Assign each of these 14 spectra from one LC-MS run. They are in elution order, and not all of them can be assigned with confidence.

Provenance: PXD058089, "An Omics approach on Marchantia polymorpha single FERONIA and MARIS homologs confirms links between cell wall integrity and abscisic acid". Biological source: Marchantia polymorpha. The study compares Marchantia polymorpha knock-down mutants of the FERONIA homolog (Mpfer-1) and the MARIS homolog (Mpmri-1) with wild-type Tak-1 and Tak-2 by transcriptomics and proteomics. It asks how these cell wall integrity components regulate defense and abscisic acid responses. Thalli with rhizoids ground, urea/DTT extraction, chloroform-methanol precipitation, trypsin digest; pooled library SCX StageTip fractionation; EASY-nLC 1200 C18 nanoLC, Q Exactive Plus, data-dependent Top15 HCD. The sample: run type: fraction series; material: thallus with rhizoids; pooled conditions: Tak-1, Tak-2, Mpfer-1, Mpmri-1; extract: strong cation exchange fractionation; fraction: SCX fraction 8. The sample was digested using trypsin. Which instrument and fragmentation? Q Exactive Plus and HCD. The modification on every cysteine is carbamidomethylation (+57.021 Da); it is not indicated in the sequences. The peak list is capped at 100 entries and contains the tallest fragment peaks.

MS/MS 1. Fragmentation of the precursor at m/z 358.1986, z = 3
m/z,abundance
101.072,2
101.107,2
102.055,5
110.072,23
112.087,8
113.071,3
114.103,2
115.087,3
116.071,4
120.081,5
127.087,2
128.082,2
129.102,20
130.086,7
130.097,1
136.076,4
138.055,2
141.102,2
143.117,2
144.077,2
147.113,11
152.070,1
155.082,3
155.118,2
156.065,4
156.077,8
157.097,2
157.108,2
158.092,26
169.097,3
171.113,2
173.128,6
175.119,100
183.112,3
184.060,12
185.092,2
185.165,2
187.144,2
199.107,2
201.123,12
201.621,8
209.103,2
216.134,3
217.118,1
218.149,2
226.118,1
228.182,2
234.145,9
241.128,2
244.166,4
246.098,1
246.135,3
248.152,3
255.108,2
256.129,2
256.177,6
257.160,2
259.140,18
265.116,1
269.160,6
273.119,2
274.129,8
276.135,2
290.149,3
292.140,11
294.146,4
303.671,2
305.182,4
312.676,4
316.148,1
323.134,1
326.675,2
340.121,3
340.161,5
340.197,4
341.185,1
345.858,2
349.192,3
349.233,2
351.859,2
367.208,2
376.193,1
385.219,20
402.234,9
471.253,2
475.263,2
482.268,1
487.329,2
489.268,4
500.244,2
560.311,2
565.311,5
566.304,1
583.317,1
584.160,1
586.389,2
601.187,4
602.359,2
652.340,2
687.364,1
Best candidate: no reliable match

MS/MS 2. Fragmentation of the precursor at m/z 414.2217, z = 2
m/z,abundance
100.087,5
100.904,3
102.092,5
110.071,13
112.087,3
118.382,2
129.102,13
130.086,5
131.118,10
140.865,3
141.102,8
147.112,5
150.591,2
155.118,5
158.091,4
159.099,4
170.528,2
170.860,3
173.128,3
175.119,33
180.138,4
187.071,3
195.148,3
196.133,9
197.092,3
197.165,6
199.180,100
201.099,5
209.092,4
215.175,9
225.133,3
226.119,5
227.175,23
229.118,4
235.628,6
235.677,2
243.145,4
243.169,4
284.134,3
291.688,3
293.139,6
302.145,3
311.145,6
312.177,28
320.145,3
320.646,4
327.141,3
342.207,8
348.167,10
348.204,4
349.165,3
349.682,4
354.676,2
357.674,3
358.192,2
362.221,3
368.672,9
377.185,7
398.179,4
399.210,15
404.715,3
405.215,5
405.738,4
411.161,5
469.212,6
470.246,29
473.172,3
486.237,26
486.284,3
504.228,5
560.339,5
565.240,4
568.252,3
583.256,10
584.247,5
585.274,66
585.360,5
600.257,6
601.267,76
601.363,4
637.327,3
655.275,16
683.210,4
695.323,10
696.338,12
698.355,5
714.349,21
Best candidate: no confident match

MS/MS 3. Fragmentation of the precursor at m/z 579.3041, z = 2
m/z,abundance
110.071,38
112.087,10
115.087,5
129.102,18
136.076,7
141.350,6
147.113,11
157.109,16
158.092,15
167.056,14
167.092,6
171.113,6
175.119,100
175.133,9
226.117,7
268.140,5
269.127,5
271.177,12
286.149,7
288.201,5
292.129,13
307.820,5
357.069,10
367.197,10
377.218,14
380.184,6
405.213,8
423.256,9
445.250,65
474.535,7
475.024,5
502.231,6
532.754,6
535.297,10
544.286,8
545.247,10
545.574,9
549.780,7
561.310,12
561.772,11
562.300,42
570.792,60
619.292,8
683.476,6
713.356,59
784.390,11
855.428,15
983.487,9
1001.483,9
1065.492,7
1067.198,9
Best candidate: RQEAIDAAQR
Estimated confidence: 0.90
Precursor error: -1.1 ppm; Order not fixed by the main ion series: R1-D6
Ion assignments:
175.119 → y1
445.250 → y4
713.356 → b6
784.390 → b7
855.428 → b8
983.487 → b9
157.109 → y1-H2O
158.092 → y1-NH3
286.149 → y2-NH3
268.140 → b2-NH3
570.792 → prec-NH3 2+
112.087 → imm R-NH3

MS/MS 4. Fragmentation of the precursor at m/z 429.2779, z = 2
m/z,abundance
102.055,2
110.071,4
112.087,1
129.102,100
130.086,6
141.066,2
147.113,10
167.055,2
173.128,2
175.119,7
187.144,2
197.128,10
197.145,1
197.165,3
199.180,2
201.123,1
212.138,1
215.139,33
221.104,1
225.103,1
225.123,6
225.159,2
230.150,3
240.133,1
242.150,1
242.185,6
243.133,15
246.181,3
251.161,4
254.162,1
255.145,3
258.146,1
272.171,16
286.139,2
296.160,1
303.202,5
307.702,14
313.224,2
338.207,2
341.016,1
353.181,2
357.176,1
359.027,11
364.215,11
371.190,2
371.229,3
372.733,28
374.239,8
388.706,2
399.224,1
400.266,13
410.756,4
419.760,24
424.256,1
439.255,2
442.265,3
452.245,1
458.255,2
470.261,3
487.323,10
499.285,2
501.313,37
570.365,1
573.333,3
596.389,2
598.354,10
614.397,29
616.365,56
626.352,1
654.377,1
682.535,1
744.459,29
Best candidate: IKEIAGVK
Estimated confidence: 0.98
Precursor error: +3.5 ppm; Protein match: Thioredoxin reductase (AXG93_4773s1310, A0A176WIW9); Order not fixed by the main ion series: none
Ion assignments:
147.113 → y1
246.181 → y2
303.202 → y3
374.239 → y4
487.323 → y5
616.365 → y6
744.459 → y7
372.733 → y7 2+
242.185 → b2
371.229 → b3
129.102 → y1-H2O
130.086 → y1-NH3
598.354 → y6-H2O
225.159 → b2-NH3
242.150 → int IAG
371.190 → int EIAG
442.265 → int KEIA
102.055 → imm E

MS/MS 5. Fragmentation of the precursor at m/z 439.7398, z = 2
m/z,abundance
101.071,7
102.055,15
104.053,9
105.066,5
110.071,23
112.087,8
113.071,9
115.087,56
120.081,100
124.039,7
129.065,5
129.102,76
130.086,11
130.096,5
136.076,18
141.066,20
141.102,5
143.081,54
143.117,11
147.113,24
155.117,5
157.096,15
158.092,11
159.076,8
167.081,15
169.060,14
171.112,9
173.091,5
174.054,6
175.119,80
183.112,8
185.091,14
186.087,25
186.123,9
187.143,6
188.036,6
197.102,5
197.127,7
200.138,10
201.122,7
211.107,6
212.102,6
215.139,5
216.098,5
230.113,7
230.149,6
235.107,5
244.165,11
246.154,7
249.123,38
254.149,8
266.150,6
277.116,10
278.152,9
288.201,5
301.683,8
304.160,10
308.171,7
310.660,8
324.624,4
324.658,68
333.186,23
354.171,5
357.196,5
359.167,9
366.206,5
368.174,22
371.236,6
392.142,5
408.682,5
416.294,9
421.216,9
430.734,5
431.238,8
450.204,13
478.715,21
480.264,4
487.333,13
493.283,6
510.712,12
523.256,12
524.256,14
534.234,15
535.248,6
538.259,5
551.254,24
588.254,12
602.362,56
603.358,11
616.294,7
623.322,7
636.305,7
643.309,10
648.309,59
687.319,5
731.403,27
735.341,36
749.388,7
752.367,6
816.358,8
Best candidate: FEDALKR
Estimated confidence: 0.60
Other possibilities: something unlisted, 0.40
Ion assignments:
175.119 → y1
416.294 → y3
487.333 → y4
602.362 → y5
301.683 → y5 2+
731.403 → y6
366.206 → y6 2+
277.116 → b2
392.142 → b3
158.092 → y1-NH3
357.196 → y6-H2O 2+
249.123 → a2
430.734 → prec-H2O 2+
102.055 → imm E
112.087 → imm R-NH3
120.081 → imm F

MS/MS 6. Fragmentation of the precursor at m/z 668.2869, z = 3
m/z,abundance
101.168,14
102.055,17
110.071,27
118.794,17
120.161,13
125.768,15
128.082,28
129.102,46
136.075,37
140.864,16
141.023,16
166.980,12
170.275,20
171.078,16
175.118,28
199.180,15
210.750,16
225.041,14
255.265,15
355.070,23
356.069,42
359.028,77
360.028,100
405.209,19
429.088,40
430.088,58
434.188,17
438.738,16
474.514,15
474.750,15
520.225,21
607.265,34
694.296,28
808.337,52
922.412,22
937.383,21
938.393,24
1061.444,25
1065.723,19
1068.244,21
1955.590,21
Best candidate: LLHTM[Oxidation]YM[Oxidation]GSENSSDETR
Estimated confidence: 0.90
Precursor error: -1.0 ppm; Order not fixed by the main ion series: L1-M7, G8-S9, S13-D14, E15-T16
Ion assignments:
175.118 → y1
405.209 → y3
607.265 → y5
694.296 → y6
808.337 → y7
937.383 → y8
922.412 → b7
199.180 → a2
102.055 → imm E
110.071 → imm H
136.075 → imm Y
938.393 → y8 isotope

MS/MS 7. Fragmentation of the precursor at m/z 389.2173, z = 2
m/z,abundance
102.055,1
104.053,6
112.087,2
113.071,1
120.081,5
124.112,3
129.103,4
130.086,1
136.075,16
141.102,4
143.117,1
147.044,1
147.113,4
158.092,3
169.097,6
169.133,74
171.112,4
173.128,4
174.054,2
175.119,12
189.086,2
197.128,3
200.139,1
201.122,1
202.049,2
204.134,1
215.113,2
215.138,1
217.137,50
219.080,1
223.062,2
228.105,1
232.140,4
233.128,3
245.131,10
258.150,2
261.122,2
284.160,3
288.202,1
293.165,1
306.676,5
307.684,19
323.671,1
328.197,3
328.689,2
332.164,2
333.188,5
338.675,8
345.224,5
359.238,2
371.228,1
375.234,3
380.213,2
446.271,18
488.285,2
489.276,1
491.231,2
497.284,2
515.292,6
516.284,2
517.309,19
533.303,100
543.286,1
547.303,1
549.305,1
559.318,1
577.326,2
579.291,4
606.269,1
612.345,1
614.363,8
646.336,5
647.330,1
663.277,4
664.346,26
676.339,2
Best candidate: LMSTIGR
Estimated confidence: 0.98
Precursor error: -1.8 ppm; Order not fixed by the main ion series: none
Ion assignments:
175.119 → y1
232.140 → y2
345.224 → y3
446.271 → y4
533.303 → y5
664.346 → y6
245.131 → b2
332.164 → b3
158.092 → y1-NH3
215.113 → y2-NH3
328.197 → y3-NH3
515.292 → y5-H2O
258.150 → y5-H2O 2+
646.336 → y6-H2O
323.671 → y6-H2O 2+
217.137 → a2
380.213 → prec-H2O 2+
143.117 → int IG-CO
171.112 → int IG
189.086 → int ST
197.128 → int TI-H2O
215.138 → int TI
219.080 → int MS
104.053 → imm M
112.087 → imm R-NH3

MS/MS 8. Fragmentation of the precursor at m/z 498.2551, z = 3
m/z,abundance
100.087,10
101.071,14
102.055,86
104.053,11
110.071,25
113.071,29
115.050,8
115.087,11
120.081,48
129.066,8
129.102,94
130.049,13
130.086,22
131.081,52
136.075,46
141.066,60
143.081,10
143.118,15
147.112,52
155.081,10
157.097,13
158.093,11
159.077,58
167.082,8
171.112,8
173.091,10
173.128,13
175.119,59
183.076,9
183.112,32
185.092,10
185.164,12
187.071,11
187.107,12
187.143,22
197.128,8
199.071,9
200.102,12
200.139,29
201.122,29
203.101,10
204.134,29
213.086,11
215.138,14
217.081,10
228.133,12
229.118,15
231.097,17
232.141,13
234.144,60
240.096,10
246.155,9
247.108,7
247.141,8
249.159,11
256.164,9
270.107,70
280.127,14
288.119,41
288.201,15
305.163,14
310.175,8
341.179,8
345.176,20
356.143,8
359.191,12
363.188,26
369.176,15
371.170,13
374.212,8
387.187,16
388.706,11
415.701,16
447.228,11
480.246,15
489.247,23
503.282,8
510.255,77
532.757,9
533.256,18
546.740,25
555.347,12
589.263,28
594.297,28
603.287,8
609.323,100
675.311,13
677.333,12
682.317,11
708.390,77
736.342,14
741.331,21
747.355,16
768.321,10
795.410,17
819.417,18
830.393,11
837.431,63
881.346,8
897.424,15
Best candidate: unidentified

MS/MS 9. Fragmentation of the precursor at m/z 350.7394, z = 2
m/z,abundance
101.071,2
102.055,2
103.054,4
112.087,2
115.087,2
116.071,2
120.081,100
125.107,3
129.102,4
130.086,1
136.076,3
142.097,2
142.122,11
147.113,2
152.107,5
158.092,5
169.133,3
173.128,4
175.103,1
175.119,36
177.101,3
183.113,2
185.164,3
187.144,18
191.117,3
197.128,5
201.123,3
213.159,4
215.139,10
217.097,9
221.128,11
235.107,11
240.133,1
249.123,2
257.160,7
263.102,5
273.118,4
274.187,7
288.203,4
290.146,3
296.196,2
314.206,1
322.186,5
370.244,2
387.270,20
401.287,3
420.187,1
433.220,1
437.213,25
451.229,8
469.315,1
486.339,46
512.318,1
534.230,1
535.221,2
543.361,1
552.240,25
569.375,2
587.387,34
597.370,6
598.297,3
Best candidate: unassigned

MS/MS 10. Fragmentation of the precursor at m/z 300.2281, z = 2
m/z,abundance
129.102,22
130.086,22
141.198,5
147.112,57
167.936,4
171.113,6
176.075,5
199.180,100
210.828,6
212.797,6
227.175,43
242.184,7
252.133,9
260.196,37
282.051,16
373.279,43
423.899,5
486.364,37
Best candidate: unidentified

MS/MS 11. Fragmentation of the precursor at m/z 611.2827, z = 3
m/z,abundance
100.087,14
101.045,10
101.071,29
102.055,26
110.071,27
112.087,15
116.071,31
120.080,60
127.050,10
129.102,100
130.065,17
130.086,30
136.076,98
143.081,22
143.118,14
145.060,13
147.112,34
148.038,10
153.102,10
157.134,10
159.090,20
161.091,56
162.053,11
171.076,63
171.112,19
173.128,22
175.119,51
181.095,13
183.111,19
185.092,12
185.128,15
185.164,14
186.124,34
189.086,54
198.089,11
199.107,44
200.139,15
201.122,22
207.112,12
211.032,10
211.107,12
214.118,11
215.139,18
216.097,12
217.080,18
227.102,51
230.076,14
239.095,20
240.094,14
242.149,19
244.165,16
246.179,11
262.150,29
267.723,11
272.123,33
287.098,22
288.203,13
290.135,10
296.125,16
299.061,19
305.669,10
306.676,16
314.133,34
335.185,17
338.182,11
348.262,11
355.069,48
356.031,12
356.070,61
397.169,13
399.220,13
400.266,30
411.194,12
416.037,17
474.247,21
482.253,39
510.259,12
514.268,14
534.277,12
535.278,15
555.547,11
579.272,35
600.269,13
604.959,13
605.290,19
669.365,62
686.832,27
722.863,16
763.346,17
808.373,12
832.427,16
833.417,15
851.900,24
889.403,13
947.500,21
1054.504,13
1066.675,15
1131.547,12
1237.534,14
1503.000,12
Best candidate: no confident match

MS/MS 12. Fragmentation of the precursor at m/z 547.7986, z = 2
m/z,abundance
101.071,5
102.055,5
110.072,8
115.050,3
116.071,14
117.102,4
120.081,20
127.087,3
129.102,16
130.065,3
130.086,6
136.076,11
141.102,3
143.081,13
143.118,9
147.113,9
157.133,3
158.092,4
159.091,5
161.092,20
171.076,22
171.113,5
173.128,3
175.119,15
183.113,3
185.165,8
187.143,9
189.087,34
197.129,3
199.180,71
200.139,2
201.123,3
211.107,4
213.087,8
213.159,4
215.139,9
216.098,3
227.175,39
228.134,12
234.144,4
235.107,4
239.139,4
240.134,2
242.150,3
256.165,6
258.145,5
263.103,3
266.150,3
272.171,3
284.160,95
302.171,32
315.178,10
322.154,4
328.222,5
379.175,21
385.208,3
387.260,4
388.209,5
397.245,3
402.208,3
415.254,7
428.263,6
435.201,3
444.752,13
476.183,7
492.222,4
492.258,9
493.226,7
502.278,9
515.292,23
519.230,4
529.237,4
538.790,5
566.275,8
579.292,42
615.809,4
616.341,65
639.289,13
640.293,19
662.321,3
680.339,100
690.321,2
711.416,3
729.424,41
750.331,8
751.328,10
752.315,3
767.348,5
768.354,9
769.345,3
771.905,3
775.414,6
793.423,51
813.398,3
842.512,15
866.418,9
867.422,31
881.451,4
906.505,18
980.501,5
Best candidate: STLLTSIGM[Oxidation]R
Estimated confidence: 0.99
Precursor error: +2.3 ppm; Order not fixed by the main ion series: S1-T2
Ion assignments:
175.119 → y1
322.154 → y2
379.175 → y3
492.258 → y4
579.292 → y5
680.339 → y6
793.423 → y7
906.505 → y8
189.087 → b2
302.171 → b3
415.254 → b4
158.092 → y1-NH3
315.178 → y3-CH4SO
428.263 → y4-CH4SO
515.292 → y5-CH4SO
616.341 → y6-CH4SO
729.424 → y7-CH4SO
775.414 → y7-H2O
388.209 → y7-H2O 2+
842.512 → y8-CH4SO
444.752 → y8-H2O 2+
171.076 → b2-H2O
284.160 → b3-H2O
397.245 → b4-H2O
161.092 → a2
387.260 → a4
538.790 → prec-H2O 2+
143.118 → int IG-CO
171.113 → int IG
173.128 → int SI-CO
183.113 → int SI-H2O
187.143 → int TL-CO
197.129 → int TL-H2O
199.180 → int LL-CO
201.123 → int SI
215.139 → int TL
227.175 → int LL
240.134 → int SIG-H2O
258.145 → int SIG
328.222 → int TLL

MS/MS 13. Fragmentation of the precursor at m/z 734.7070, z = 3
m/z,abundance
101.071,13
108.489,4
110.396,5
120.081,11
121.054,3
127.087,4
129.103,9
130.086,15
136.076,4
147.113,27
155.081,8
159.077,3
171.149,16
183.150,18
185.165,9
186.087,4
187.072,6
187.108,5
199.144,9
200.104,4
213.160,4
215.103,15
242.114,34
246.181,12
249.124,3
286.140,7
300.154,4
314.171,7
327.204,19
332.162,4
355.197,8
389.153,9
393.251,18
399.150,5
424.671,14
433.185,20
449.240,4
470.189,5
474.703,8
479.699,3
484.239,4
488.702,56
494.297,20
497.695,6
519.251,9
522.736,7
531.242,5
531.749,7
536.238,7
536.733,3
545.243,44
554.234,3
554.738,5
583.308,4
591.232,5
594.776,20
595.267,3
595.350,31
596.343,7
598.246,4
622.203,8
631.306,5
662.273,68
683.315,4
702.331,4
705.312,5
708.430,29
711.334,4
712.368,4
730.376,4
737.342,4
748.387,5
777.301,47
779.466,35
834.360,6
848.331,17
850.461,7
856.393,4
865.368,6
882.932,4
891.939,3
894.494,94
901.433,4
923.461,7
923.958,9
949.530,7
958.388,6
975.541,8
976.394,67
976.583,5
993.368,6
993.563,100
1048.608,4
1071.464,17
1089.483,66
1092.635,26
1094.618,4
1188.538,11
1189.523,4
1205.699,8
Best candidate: unknown

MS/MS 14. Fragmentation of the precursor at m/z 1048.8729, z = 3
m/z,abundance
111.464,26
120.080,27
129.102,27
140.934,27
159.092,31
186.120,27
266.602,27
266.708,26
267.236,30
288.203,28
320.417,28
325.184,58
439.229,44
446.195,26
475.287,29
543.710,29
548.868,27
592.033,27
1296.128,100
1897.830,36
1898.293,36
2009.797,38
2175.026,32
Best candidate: not identified